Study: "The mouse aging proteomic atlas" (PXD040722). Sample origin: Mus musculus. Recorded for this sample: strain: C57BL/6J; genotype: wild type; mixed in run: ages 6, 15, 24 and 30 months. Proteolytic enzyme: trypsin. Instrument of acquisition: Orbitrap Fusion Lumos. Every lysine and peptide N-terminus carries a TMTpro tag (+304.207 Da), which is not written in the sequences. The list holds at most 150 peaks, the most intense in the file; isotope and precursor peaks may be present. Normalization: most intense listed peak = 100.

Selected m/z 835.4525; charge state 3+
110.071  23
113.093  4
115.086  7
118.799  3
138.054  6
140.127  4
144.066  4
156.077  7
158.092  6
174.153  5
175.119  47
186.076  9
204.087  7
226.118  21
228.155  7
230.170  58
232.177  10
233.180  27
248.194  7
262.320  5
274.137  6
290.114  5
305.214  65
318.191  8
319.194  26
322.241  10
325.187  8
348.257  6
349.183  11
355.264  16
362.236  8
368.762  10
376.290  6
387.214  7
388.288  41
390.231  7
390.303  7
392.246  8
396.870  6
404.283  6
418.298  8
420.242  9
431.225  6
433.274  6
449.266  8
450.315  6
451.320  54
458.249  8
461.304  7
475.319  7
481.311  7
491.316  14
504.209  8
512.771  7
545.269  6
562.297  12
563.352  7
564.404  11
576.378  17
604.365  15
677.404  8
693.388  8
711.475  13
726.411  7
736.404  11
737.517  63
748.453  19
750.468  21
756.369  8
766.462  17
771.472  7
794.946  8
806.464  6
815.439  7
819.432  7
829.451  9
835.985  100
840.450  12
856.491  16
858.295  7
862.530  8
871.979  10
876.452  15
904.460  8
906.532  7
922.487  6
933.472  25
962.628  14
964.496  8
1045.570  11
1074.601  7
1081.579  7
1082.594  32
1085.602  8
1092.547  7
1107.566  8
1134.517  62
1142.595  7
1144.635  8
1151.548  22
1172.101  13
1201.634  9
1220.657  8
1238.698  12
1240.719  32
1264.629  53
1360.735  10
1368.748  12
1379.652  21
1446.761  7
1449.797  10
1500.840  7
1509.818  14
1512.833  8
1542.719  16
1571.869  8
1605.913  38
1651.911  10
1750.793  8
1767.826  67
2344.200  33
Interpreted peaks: 175.119: y1 | 349.183: y3 | 562.297: y5 | 876.452: y8 | 933.472: y9 | 1151.548: y10 | 1264.629: y11 | 1379.652: y12 | 1542.719: y13 | 1767.826: y15 | 737.517: b1 | 962.628: b3 | 563.352: b4(2+) | 1240.719: b5 | 677.404: b6(2+) | 1571.869: b7 | 871.979: b9(2+) | 922.487: b10(2+) | 158.092: y1-17 | 431.225: y4-17 | 545.269: y5-17 | 1134.517: y10-17 | 1750.793: y15-17 | 829.451: p-18(3+) | 504.209: internal-PQYD | 305.214: tag ion
Hits:
#1 KPQYDIW[+31.9898]GNTVNVSSR (90%)
PTMs: dioxidation on W7
Share of listed intensity explained: 34%
Measured neutral mass: 2503.336 Da
Order not fixed by the main ion series: P2-Q3, N12-V13